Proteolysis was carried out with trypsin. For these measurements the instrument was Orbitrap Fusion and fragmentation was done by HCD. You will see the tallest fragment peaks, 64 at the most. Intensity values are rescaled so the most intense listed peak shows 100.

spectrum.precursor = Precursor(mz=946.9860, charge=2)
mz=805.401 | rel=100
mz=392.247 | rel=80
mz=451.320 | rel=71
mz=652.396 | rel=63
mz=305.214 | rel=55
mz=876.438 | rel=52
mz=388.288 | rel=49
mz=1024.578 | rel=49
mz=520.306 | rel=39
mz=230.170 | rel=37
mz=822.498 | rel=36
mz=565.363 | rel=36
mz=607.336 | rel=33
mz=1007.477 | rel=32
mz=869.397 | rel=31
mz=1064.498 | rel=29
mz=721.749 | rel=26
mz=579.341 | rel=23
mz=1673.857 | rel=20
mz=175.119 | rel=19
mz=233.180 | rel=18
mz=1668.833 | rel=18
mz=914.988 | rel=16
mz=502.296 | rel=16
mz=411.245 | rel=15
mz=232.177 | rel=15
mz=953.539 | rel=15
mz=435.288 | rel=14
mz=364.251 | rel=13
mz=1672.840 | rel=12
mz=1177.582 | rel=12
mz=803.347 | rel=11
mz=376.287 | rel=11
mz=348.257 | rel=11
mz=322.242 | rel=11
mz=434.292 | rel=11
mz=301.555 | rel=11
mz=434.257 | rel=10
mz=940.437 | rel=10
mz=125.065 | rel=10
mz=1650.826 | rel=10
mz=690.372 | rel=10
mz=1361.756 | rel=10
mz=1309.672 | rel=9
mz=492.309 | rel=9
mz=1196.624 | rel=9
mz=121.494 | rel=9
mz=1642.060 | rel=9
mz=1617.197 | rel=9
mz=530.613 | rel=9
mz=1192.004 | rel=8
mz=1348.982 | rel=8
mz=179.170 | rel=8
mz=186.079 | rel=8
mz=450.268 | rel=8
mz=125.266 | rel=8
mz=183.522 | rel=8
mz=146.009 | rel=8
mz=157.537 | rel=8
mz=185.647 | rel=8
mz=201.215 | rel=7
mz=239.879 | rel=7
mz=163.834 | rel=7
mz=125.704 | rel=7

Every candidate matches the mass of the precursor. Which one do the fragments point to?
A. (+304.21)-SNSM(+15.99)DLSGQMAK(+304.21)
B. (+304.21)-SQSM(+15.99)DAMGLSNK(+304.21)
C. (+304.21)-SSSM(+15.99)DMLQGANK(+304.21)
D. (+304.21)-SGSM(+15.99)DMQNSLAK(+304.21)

Selected: B, (+304.21)-SQSM(+15.99)DAMGLSNK(+304.21). Looking at matched b and y ions, we get 2 for A, 11 for B, 3 for C and 2 for D.

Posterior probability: 99%
Matched peaks: intact tag = 305.214, a1 = 364.251, b1 = 392.247, y1-NH3 = 434.292, y1 = 451.320, a2 = 492.309, b2-H2O = 502.296, b2 = 520.306, y2 = 565.363, a3 = 579.341, b3 = 607.336, y3 = 652.396, b4-CH4SO = 690.372, b5-CH4SO = 805.401, y5 = 822.498, b5 = 869.397, b6-CH4SO = 876.438, precursor-CH4SO 2+ = 914.988, b6 = 940.437, y6 = 953.539, b7-CH4SO = 1007.477, y7 = 1024.578, b8-CH4SO = 1064.498, b9-CH4SO = 1177.582, y10-CH4SO = 1309.672